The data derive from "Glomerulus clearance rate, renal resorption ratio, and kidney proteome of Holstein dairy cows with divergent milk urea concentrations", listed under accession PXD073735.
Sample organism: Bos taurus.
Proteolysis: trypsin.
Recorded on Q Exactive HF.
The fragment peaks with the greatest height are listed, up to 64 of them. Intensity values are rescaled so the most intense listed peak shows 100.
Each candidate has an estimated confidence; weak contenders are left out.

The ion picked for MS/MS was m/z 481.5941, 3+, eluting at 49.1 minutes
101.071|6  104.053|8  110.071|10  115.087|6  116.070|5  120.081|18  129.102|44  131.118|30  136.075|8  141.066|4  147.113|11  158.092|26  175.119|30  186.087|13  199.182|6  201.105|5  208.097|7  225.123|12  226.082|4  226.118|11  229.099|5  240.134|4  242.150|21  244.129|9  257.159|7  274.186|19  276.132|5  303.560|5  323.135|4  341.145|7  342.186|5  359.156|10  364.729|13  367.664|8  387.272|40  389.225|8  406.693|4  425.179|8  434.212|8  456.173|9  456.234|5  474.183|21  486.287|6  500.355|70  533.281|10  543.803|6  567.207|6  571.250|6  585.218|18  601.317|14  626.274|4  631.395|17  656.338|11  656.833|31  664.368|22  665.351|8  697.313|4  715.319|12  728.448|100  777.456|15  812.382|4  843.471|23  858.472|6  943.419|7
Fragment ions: [(175.119, "y1 +R"), (274.186, "y2 +V"), (387.272, "y3 +I"), (500.355, "y4 +L"), (631.395, "y5 +M"), (728.448, "y6 +P"), (364.729, "y6^2"), (843.471, "y7 +D"), (486.287, "y8^2 +K"), (543.803, "y9^2 +D"), (601.317, "y10^2 +D"), (665.351, "y11^2 +Q"), (242.150, "b2 +LQ"), (715.319, "b6"), (812.382, "b7 +P"), (406.693, "b7^2"), (943.419, "b8 +M"), (158.092, "y1-NH3"), (257.159, "y2-NH3"), (656.338, "y11-H2O^2"), (656.833, "y11-NH3^2"), (225.123, "b2-NH3"), (697.313, "b6-H2O"), (201.105, "int PM-CO"), (229.099, "int PM"), (244.129, "int DK"), (342.186, "int PML"), (359.156, "int DDK"), (474.183, "int DDKD"), (101.071, "Imm-Q"), (104.053, "Imm-M")]
Putative IDs:
* LQDDKDPMLIVR - secure, 99%
Mods: none; Elemental formula: C62H107N17O20S; Monoisotopic mass: 1441.7599 Da; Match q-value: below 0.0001; Protein: Single Ig and TIR domain containing (SIGIRR, A0A3Q1LRV5); Position in protein: 417-428; Species: Bos taurus